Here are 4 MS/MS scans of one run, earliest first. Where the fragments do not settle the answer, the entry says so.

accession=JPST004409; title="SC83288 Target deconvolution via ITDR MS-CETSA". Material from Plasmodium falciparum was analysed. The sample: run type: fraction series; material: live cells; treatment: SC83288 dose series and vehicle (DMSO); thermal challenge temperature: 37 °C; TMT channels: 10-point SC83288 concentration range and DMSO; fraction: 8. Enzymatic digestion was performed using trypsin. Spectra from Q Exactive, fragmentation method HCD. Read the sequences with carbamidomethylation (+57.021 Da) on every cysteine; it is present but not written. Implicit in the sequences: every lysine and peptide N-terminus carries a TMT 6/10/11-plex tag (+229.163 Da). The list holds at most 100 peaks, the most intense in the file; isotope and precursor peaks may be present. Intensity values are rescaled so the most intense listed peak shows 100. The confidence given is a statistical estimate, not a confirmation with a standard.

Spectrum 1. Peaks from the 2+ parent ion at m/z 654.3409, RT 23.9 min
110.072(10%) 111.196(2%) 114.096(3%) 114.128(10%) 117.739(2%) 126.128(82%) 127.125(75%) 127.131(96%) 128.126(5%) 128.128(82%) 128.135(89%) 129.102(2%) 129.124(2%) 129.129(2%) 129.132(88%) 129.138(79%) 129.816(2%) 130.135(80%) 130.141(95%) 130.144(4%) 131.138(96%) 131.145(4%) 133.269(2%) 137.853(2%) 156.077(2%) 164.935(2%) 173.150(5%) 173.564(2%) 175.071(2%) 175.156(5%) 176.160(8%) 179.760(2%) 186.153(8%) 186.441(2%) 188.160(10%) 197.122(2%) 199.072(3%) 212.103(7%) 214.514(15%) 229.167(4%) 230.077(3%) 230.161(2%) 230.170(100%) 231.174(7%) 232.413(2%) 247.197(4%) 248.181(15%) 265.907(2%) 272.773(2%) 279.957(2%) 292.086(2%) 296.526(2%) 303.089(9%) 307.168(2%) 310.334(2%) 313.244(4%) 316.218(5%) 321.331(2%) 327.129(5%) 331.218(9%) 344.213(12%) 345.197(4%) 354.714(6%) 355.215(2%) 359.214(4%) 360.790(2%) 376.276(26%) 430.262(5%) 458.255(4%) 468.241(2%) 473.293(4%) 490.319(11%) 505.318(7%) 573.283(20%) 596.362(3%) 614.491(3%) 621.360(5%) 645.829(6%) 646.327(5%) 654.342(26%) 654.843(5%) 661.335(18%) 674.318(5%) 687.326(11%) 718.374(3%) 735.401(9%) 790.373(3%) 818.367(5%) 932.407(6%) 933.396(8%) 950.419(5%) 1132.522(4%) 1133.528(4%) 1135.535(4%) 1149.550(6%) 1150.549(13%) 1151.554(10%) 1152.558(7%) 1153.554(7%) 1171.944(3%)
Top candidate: NNDNMNK 0.90
Identified fragments: 230.170 -> cleaved tag | 131.138 -> reporter | 127.131 -> reporter | 130.141 -> reporter | 128.135 -> reporter | 129.132 -> reporter | 128.128 -> reporter | 126.128 -> reporter | 130.135 -> reporter | 129.138 -> reporter | 127.125 -> reporter | 376.276 -> y1 | 654.342 -> precursor++ | 573.283 -> b3 | 344.213 -> b1 | 490.319 -> y2 | 687.326 -> b4 | 735.401 -> y4 | 231.174 -> cleaved tag isotope | 932.407 -> b6 | 645.829 -> precursor-NH3++ | 430.262 -> a2 | 316.218 -> a1 | 621.360 -> y3 | 818.367 -> b5 | 646.327 -> precursor-NH3++ isotope | 128.126 -> reporter | 654.843 -> precursor++ isotope | 458.255 -> b2 | 130.144 -> reporter | 131.145 -> reporter | 473.293 -> y2-NH3 | 718.374 -> y4-NH3 | 790.373 -> a5 | 129.129 -> reporter

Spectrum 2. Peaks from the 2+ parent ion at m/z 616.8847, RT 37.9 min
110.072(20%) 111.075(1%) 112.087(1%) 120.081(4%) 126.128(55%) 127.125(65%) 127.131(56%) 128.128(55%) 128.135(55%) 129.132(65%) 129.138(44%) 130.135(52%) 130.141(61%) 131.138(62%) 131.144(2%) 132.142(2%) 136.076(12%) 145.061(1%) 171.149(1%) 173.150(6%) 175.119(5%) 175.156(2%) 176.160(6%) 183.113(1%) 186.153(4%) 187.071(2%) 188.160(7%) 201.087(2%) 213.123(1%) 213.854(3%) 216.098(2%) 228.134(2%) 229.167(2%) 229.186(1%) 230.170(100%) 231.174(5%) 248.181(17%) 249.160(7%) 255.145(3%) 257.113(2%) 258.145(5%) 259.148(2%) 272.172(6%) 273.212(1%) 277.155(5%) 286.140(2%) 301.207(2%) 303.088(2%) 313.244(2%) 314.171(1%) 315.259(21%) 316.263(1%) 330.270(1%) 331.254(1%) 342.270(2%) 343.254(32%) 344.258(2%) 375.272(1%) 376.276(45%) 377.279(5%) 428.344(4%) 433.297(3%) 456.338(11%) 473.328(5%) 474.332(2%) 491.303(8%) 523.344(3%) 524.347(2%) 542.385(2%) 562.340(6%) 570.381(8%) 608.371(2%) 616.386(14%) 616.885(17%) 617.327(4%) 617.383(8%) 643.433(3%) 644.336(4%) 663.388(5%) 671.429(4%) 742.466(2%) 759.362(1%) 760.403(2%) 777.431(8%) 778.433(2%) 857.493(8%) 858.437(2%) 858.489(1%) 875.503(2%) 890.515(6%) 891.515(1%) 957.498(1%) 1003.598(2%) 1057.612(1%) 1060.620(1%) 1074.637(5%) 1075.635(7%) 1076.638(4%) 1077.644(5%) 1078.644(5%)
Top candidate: LINTADK 0.90
Identified fragments: 230.170 -> cleaved tag | 127.125 -> reporter | 129.132 -> reporter | 131.138 -> reporter | 130.141 -> reporter | 127.131 -> reporter | 128.135 -> reporter | 126.128 -> reporter | 128.128 -> reporter | 130.135 -> reporter | 376.276 -> y1 | 129.138 -> reporter | 343.254 -> b1 | 315.259 -> a1 | 616.885 -> precursor++ | 456.338 -> b2 | 570.381 -> b3 | 777.431 -> y5 | 491.303 -> y2 | 857.493 -> b6 | 617.383 -> precursor++ isotope | 890.515 -> y6 | 562.340 -> y3 | 663.388 -> y4 | 231.174 -> cleaved tag isotope | 377.279 -> y1 isotope | 671.429 -> b4 | 428.344 -> a2 | 643.433 -> a4 | 344.258 -> b1 isotope | 742.466 -> b5 | 131.144 -> reporter | 760.403 -> y5-NH3 | 608.371 -> precursor-NH3++ | 132.142 -> reporter isotope | 778.433 -> y5 isotope | 542.385 -> a3 | 316.263 -> a1 isotope | 891.515 -> y6 isotope | 858.489 -> b6 isotope

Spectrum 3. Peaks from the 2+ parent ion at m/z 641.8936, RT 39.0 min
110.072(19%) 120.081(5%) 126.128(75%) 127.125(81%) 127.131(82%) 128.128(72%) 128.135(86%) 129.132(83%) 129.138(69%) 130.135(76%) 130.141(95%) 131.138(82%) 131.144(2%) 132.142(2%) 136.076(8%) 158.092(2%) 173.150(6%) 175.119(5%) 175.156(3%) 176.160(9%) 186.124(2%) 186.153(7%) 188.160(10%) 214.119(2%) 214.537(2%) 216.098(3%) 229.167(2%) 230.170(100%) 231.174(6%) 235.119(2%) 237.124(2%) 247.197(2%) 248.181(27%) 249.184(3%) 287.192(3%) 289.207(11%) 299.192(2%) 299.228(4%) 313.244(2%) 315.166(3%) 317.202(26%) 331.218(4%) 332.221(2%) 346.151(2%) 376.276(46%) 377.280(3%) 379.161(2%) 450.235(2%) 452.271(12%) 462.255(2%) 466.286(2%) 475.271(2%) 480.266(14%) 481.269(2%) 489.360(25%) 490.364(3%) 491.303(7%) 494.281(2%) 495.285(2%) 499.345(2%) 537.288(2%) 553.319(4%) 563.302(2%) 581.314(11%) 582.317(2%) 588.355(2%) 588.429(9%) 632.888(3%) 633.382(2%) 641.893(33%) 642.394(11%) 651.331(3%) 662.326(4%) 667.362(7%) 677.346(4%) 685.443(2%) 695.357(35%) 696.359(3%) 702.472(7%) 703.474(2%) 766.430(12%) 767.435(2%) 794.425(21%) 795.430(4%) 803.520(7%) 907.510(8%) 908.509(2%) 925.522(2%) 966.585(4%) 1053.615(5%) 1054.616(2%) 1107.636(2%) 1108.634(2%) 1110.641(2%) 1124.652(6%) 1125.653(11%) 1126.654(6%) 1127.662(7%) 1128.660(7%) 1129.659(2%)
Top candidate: SYTNVLK 0.90
Identified fragments: 230.170 -> cleaved tag | 130.141 -> reporter | 128.135 -> reporter | 129.132 -> reporter | 131.138 -> reporter | 127.131 -> reporter | 127.125 -> reporter | 130.135 -> reporter | 126.128 -> reporter | 128.128 -> reporter | 129.138 -> reporter | 376.276 -> y1 | 695.357 -> b4 | 641.893 -> precursor++ | 317.202 -> b1 | 489.360 -> y2 | 794.425 -> b5 | 480.266 -> b2 | 766.430 -> a5 | 452.271 -> a2 | 581.314 -> b3 | 289.207 -> a1 | 642.394 -> precursor++ isotope | 588.429 -> y3 | 136.076 -> Imm-Y | 907.510 -> b6 | 702.472 -> y4 | 667.362 -> a4 | 803.520 -> y5 | 231.174 -> cleaved tag isotope | 553.319 -> a3 | 677.346 -> b4-H2O | 795.430 -> b5 isotope | 966.585 -> y6 | 315.166 -> int(TNV) | 216.098 -> int(TN) | 632.888 -> precursor-H2O++ | 696.359 -> b4 isotope | 377.280 -> y1 isotope | 490.364 -> y2 isotope | 563.302 -> b3-H2O | 186.124 -> int(NV-CO) | 379.161 -> int(YTN) | 767.435 -> a5 isotope | 214.119 -> int(NV) | 633.382 -> precursor-NH3++ | 131.144 -> reporter | 132.142 -> reporter isotope | 908.509 -> b6 isotope | 685.443 -> y4-NH3 | 582.317 -> b3 isotope | 481.269 -> b2 isotope | 703.474 -> y4 isotope | 462.255 -> b2-H2O

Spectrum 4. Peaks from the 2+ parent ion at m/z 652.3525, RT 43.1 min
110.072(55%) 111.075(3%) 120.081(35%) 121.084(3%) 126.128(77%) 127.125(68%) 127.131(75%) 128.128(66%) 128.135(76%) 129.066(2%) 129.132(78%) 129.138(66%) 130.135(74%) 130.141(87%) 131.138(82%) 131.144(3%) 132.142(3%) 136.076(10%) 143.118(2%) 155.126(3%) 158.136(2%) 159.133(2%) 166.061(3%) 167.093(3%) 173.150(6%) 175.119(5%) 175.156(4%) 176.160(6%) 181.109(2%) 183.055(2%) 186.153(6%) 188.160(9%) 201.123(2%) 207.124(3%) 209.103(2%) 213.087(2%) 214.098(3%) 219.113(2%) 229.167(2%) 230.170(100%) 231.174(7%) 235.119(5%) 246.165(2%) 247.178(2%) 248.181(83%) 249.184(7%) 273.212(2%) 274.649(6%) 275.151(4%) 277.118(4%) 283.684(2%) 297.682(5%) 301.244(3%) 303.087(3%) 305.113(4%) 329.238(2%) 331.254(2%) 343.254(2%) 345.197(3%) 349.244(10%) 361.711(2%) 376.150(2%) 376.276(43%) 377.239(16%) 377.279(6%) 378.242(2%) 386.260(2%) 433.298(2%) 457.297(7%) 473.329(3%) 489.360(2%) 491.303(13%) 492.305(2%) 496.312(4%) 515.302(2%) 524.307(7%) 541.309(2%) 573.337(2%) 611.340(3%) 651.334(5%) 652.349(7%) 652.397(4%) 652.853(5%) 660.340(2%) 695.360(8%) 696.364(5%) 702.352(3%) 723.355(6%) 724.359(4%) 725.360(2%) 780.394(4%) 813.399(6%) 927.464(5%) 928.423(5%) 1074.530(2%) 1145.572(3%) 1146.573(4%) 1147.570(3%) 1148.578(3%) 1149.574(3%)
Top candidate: FFSSDDK 0.60; or none of these 0.40
Identified fragments: 230.170 -> cleaved tag | 130.141 -> reporter | 131.138 -> reporter | 129.132 -> reporter | 126.128 -> reporter | 128.135 -> reporter | 127.131 -> reporter | 130.135 -> reporter | 127.125 -> reporter | 129.138 -> reporter | 128.128 -> reporter | 376.276 -> y1 | 120.081 -> Imm-F | 377.239 -> b1 | 491.303 -> y2 | 349.244 -> a1 | 652.349 -> precursor++ | 231.174 -> cleaved tag isotope | 524.307 -> b2 | 813.399 -> b5 | 377.279 -> y1 isotope | 652.853 -> precursor++ isotope | 928.423 -> b6 | 927.464 -> y6 | 496.312 -> a2 | 780.394 -> y5 | 611.340 -> b3 | 131.144 -> reporter | 121.084 -> Imm-F isotope | 132.142 -> reporter isotope | 378.242 -> b1 isotope | 492.305 -> y2 isotope